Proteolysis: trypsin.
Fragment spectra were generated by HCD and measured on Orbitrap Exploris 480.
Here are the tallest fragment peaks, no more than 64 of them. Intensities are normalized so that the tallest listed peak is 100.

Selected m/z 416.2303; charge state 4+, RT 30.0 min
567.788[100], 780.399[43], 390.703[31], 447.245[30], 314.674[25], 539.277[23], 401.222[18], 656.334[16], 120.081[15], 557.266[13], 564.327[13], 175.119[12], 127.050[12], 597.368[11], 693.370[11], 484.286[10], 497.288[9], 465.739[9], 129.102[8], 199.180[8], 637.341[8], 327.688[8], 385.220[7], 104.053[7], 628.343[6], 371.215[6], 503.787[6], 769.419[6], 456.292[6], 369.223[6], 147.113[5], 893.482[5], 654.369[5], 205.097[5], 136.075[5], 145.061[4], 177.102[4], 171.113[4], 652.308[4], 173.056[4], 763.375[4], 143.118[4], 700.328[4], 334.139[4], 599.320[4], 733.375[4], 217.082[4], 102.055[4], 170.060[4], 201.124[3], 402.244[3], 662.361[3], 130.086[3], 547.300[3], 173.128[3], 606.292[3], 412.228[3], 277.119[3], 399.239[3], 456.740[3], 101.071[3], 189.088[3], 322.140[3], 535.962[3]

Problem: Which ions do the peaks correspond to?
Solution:
147.113 y1 +K
564.327 y4 +NRF
693.370 y5 +E
780.399 y6 +S
390.703 y6^2+
893.482 y7 +L
447.245 y7^2+
503.787 y8^2+ +L
497.288 y12^3+
173.056 b2 +GD
557.266 b5 +LRD
656.334 b6 +V
769.419 b7 +L
129.102 y1-18
130.086 y1-17
547.300 y4-17
763.375 y6-17
145.061 a2
628.343 a6
385.220 int DLR
484.286 int LRDV
102.055 Imm-E
120.081 Imm-F

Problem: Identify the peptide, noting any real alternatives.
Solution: GDLRDVLLSENRFK - 99%